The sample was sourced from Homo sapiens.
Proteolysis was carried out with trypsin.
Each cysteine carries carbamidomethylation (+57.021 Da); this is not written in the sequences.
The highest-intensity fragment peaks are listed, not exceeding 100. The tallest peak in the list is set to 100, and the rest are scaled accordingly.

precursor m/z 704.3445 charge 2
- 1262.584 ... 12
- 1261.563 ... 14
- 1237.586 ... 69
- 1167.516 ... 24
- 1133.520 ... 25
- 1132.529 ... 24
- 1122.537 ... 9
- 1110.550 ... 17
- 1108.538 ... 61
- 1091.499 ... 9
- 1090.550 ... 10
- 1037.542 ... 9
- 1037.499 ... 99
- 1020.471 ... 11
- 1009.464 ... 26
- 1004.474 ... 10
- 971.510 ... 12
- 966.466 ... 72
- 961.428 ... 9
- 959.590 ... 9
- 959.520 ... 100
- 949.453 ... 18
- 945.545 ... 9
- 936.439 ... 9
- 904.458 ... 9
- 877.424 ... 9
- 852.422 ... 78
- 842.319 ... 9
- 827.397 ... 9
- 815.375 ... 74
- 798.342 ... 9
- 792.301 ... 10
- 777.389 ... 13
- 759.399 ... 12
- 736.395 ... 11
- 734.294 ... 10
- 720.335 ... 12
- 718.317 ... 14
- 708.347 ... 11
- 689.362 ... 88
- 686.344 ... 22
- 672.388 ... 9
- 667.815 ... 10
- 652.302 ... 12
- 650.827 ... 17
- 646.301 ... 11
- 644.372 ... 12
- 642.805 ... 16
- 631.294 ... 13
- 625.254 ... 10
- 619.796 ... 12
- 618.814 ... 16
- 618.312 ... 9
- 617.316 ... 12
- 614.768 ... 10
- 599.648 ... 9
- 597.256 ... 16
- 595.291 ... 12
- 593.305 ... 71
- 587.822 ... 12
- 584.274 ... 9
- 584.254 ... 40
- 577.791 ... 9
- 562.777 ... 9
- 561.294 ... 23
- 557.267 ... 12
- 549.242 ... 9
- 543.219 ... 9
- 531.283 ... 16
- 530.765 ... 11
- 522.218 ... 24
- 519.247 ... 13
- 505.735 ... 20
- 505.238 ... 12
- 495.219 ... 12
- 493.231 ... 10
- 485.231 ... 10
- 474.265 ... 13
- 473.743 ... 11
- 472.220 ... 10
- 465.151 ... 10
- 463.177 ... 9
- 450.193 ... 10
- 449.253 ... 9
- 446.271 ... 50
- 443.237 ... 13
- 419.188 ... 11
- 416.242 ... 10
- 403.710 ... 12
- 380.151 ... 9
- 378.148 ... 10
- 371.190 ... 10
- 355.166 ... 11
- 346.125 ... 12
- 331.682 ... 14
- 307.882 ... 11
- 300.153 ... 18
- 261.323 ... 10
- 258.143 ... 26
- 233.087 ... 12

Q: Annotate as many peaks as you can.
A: 446.271 [y4]; 561.294 [y5]; 689.362 [y6]; 852.422 [y7]; 966.466 [y8]; 1037.499 [y9]; 519.247 [y9++]; 1108.538 [y10]; 1237.586 [y11]; 300.153 [b3]; 371.190 [b4]; 949.453 [y8-NH3]; 1020.471 [y9-NH3]; 1091.499 [y10-NH3]

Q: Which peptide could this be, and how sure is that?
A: AVEAANYQDTIGR [secure]

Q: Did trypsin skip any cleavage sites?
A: No.

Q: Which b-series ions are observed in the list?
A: b3 and b4.

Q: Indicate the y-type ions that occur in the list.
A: y4, y5, y6, y7, y8, y9, y10 and y11.